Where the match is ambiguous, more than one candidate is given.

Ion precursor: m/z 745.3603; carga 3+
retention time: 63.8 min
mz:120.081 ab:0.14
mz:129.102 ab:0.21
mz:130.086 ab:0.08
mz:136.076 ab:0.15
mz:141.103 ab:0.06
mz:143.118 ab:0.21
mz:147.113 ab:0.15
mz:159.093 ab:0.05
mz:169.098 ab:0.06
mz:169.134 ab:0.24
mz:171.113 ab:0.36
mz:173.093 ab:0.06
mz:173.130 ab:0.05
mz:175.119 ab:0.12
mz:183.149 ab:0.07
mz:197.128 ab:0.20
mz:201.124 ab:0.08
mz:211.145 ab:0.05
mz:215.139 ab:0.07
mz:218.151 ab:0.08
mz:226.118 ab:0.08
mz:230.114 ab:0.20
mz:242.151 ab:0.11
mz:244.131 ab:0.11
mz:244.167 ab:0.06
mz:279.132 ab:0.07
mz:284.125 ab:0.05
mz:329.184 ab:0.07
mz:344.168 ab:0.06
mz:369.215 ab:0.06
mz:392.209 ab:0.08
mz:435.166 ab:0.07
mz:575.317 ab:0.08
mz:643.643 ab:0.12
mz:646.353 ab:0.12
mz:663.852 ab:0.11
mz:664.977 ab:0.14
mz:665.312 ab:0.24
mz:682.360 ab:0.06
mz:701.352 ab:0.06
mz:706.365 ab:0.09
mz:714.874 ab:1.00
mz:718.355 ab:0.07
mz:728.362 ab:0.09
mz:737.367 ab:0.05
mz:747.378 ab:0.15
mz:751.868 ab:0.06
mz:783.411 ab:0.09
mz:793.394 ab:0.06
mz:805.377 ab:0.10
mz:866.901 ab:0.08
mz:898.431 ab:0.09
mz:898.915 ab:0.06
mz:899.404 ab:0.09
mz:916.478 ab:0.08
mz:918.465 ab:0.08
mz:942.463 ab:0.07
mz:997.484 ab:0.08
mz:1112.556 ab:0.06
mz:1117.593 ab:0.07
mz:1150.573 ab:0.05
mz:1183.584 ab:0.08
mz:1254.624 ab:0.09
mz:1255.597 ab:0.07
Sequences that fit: {"VAAPVM[Oxidation]M[Oxidation]TFAADVDHATQQAK": "99%"}
Mods: oxidation on M6 and oxidation on M7 | Chemical formula: C95H152N26O32S2 | Calculated monoisotopic mass: 2233.0507 Da | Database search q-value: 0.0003 | Protein: Translocase of outer mitochondrial membrane (TOM40, A0ABP0DX82) | Position in protein: 309-329 | Precursor neutral mass: 2233.059 Da | Residues the ladder does not order: V1-A2, P4-V5, A11-V13, T17-Q19
Matched peaks:
mz:120.081 ab:0.14 <imm(F)>
mz:129.102 ab:0.21 <y1-H2O>
mz:130.086 ab:0.08 <y1-NH3>
mz:136.076 ab:0.15 <?>
mz:141.103 ab:0.06 <?>
mz:143.118 ab:0.21 <a2>
mz:147.113 ab:0.15 <y1>
mz:159.093 ab:0.05 <?>
mz:169.098 ab:0.06 <?>
mz:169.134 ab:0.24 <?>
mz:171.113 ab:0.36 <b2>
mz:173.093 ab:0.06 <?>
mz:173.130 ab:0.05 <?>
mz:175.119 ab:0.12 <?>
mz:183.149 ab:0.07 <?>
mz:197.128 ab:0.20 <?>
mz:201.124 ab:0.08 <y2-NH3>
mz:211.145 ab:0.05 <?>
mz:215.139 ab:0.07 <?>
mz:218.151 ab:0.08 <y2>
mz:226.118 ab:0.08 <?>
mz:230.114 ab:0.20 <?>
mz:242.151 ab:0.11 <b3>
mz:244.131 ab:0.11 <?>
mz:244.167 ab:0.06 <?>
mz:279.132 ab:0.07 <?>
mz:284.125 ab:0.05 <?>
mz:329.184 ab:0.07 <y3-NH3>
mz:344.168 ab:0.06 <?>
mz:369.215 ab:0.06 <?>
mz:392.209 ab:0.08 <y7^2>
mz:435.166 ab:0.07 <?>
mz:575.317 ab:0.08 <y5>
mz:643.643 ab:0.12 <?>
mz:646.353 ab:0.12 <y6>
mz:663.852 ab:0.11 <?>
mz:664.977 ab:0.14 <y18^3>
mz:665.312 ab:0.24 <y18^3 isotope>
mz:682.360 ab:0.06 <?>
mz:701.352 ab:0.06 <y13^2>
mz:706.365 ab:0.09 <?>
mz:714.874 ab:1.00 <?>
mz:718.355 ab:0.07 <?>
mz:728.362 ab:0.09 <?>
mz:737.367 ab:0.05 <?>
mz:747.378 ab:0.15 <?>
mz:751.868 ab:0.06 <y14^2>
mz:783.411 ab:0.09 <y7>
mz:793.394 ab:0.06 <?>
mz:805.377 ab:0.10 <?>
mz:866.901 ab:0.08 <y16-CH4SO^2>
mz:898.431 ab:0.09 <y8>
mz:898.915 ab:0.06 <y16^2>
mz:899.404 ab:0.09 <?>
mz:916.478 ab:0.08 <?>
mz:918.465 ab:0.08 <?>
mz:942.463 ab:0.07 <?>
mz:997.484 ab:0.08 <?>
mz:1112.556 ab:0.06 <?>
mz:1117.593 ab:0.07 <?>
mz:1150.573 ab:0.05 <?>
mz:1183.584 ab:0.08 <y11>
mz:1254.624 ab:0.09 <y12>
mz:1255.597 ab:0.07 <?>

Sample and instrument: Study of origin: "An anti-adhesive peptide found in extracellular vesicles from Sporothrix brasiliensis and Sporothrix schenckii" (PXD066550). organism=Sporothrix sp. Digested with trypsin. These are HCD spectra acquired on Orbitrap Exploris 480.